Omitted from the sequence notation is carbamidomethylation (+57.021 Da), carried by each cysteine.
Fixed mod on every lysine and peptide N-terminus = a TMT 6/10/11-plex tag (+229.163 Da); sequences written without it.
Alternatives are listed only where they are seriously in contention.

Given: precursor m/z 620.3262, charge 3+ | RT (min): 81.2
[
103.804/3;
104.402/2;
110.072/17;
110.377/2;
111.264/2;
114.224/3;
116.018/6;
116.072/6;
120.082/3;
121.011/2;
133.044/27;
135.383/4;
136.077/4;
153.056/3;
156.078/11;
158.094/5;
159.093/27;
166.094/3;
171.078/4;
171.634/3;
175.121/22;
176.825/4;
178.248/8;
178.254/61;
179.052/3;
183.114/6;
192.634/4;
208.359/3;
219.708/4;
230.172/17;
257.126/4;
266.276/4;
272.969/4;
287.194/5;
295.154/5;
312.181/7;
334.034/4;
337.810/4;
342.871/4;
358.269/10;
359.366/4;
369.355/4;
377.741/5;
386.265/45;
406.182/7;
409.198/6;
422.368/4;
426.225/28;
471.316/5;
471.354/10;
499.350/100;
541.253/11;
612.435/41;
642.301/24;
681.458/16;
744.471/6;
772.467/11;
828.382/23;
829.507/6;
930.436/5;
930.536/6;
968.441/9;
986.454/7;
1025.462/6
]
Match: GVILCTGTWTDNHR
Reliability: confident
Error: +11.2 ppm
Cleavages seen: 13 of 13
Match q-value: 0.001
Source protein: Fumarate reductase/succinate dehydrogenase flavoprotein domain protein (Dhaf_2507, B8FUC1)
Position in protein: 264-277
Measured neutral mass: 1857.957 Da
Residues whose order the peaks leave open: none
Peak labels: 110.072 immonium H, 133.044 immonium C(cam), 158.094 y_1-NH3, 159.093 immonium W, 175.121 y_1, 230.172 tag ion, 287.194 b_1, 295.154 y_2-NH3, 312.181 y_2, 358.269 a_2, 386.265 b_2, 406.182 y_6-NH3++, 409.198 y_3-NH3, 426.225 y_3, 471.354 a_3, 499.350 b_3, 541.253 y_4, 612.435 b_4, 642.301 y_5, 744.471 a_5, 772.467 b_5, 828.382 y_6, 930.536 b_7, 968.441 y_8-H2O, 986.454 y_8

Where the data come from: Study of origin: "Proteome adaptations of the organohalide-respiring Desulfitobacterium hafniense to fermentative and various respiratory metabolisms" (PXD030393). Species: Desulfitobacterium hafniense DCB-2. Recorded for this sample: strain: DCB-2; material: cells; extract: OFF-Gel peptide fraction; fraction: 10. Protein digestion was performed with trypsin. The mass spectrometer used was Orbitrap Fusion Lumos, with HCD as the fragmentation method.